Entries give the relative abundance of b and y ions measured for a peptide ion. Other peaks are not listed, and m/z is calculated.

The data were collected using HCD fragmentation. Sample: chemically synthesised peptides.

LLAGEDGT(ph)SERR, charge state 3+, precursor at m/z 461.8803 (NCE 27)
m/z 175.119 intensidad 5 [y1]
m/z 227.175 intensidad 23 [b2]
m/z 274.151 intensidad 2 [y4²⁺]
m/z 298.213 intensidad 1 [b3]
m/z 331.220 intensidad 6 [y2]
m/z 393.169 intensidad 6 [y6²⁺]
m/z 450.682 intensidad 4 [y7²⁺]
m/z 515.203 intensidad 1 [y8²⁺]
m/z 543.714 intensidad 20 [y9²⁺]
m/z 547.295 intensidad 3 [y4]
m/z 579.233 intensidad 100 [y10²⁺]
m/z 635.775 intensidad 22 [y11²⁺]
m/z 900.357 intensidad 1 [y7]

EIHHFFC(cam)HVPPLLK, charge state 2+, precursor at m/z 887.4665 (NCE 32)
m/z 147.113 intensidad 4 [y1]
m/z 260.197 intensidad 8 [y2]
m/z 373.281 intensidad 2 [y3]
m/z 380.193 intensidad 24 [b3]
m/z 470.334 intensidad 18 [y4]
m/z 517.252 intensidad 9 [b4]
m/z 554.743 intensidad 5 [b8²⁺]
m/z 567.386 intensidad 100 [y5]
m/z 604.277 intensidad 7 [b9²⁺]
m/z 652.803 intensidad 2 [b10²⁺]
m/z 664.320 intensidad 10 [b5]
m/z 666.455 intensidad 4 [y6]
m/z 697.874 intensidad 6 [y11²⁺]
m/z 757.872 intensidad 2 [b12²⁺]
m/z 766.403 intensidad 5 [y12²⁺]
m/z 811.389 intensidad 5 [b6]
m/z 963.544 intensidad 3 [y8]
m/z 971.419 intensidad 9 [b7]
m/z 1108.478 intensidad 22 [b8]
m/z 1110.613 intensidad 4 [y9]
m/z 1207.547 intensidad 22 [b9]
m/z 1257.681 intensidad 8 [y10]
m/z 1394.740 intensidad 7 [y11]

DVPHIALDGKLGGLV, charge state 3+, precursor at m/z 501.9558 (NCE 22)
m/z 118.086 intensidad 15 [y1]
m/z 215.103 intensidad 18 [b2]
m/z 317.171 intensidad 2 [b6²⁺]
m/z 373.713 intensidad 2 [b7²⁺]
m/z 379.724 intensidad 2 [y8²⁺]
m/z 436.266 intensidad 2 [y9²⁺]
m/z 449.214 intensidad 1 [b4]
m/z 562.298 intensidad 2 [b5]
m/z 596.856 intensidad 2 [y12²⁺]
m/z 633.336 intensidad 10 [b6]
m/z 637.349 intensidad 8 [b13²⁺]
m/z 643.414 intensidad 7 [y7]
m/z 645.382 intensidad 100 [y13²⁺]
m/z 693.891 intensidad 27 [b14²⁺]
m/z 746.420 intensidad 4 [b7]
m/z 758.441 intensidad 11 [y8]
m/z 861.446 intensidad 2 [b8]
m/z 871.525 intensidad 2 [y9]
m/z 942.562 intensidad 2 [y10]
m/z 1055.646 intensidad 2 [y11]